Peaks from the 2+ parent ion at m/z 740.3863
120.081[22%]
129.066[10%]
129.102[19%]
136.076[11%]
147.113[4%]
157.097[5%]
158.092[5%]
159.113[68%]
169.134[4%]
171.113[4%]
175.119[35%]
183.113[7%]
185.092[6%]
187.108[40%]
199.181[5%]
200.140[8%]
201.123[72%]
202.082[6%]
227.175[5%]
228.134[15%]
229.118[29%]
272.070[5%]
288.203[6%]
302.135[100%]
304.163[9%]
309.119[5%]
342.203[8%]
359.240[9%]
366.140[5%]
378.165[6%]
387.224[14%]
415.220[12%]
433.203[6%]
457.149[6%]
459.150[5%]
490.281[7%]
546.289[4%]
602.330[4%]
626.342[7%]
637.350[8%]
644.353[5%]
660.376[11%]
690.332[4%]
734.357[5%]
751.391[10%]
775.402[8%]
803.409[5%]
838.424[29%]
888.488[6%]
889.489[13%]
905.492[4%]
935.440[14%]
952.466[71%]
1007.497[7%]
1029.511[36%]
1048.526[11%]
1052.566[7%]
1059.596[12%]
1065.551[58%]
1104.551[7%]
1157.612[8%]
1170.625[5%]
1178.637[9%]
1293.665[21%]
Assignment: SVDILNSNFMALR - 0.99
PTMs: none; Formula: C64H106N18O20S; Precursor mass error: +2.0 ppm; Cleavages seen: 11 of 12; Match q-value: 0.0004; Protein: Peroxisomal membrane protein PEX14 (LOC118269224, A0A2H1VVV1); Residues: 132-144; Taxon: Spodoptera frugiperda; Observed mass: 1478.758 Da; Order not shown by the fragments: S1-V2
Assignments: {"immonium F": 120.08, "y1-NH3+": 158.09, "a2+": 159.11, "y1+": 175.12, "b2+": 187.11, "int IL-CO": 199.18, "int LN-CO": 200.14, "int DI-CO": 201.12, "int NS": 202.08, "int IL": 227.18, "int LN": 228.13, "int DI": 229.12, "y2+": 288.20, "b3+": 302.14, "int DIL": 342.20, "y3+": 359.24, "a4+": 387.22, "b4+": 415.22, "y4+": 490.28, "y5+": 637.35, "y6+": 751.39, "y7+": 838.42, "y8-NH3+": 935.44, "y8+": 952.47, "y9-NH3+": 1048.53, "y9+": 1065.55, "y10+": 1178.64, "y11+": 1293.67}

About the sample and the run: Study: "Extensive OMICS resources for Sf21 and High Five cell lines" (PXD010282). The study's record names Spodoptera frugiperda and Trichoplusia ni. Sample conditions: strain: Sf21; material: cells; extract: tryptic peptides, high pH reversed-phase prefractionated; method: MaxQuant Andromeda peak list, HCD FTMS. Digestion was done with trypsin. Fragment peaks have been charge-reduced to 1+ wherever their charge could be determined.